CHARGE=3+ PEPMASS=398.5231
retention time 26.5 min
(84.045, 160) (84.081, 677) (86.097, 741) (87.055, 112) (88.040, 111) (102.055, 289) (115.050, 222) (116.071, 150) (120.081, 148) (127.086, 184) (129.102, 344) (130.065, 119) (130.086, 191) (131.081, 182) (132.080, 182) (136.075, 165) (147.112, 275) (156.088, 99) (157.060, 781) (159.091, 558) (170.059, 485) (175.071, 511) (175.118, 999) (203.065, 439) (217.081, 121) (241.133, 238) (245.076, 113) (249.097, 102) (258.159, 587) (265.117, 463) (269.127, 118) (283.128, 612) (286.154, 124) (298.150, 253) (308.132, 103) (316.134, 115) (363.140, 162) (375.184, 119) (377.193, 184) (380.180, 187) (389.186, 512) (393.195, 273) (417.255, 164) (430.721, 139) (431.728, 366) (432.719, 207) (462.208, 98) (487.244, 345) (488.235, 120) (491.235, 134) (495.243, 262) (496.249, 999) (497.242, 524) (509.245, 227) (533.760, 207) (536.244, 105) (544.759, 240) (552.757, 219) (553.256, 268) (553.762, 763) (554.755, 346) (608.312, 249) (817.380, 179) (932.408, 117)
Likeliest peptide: SDELREAW(diox)R
Assignment confidence: 85%
Monoisotopic mass: 1192.5473 Da
Error: +0.2 ppm
Intensity explained: 35%
What each peak is: 175.118 = y1, 375.184 = y5(2+), 431.728 = y6(2+), 496.249 = y7(2+), 553.762 = y8(2+), 203.065 = b2, 487.244 = y7-18(2+), 544.759 = y8-18(2+), 175.071 = a2, 84.045 = E-18 immonium, 86.097 = L/I immonium, 88.040 = D immonium, 102.055 = E immonium, 159.091 = W immonium

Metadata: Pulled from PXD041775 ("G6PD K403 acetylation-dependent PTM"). Sample origin: Homo sapiens. The sample: strain: HEK293T; material: immunoprecipitated Flag-tagged G6PD (gel band); extract: anti-Flag immunoprecipitation, in-gel tryptic digest. The digestion used trypsin. Acquisition: HCD on Q Exactive.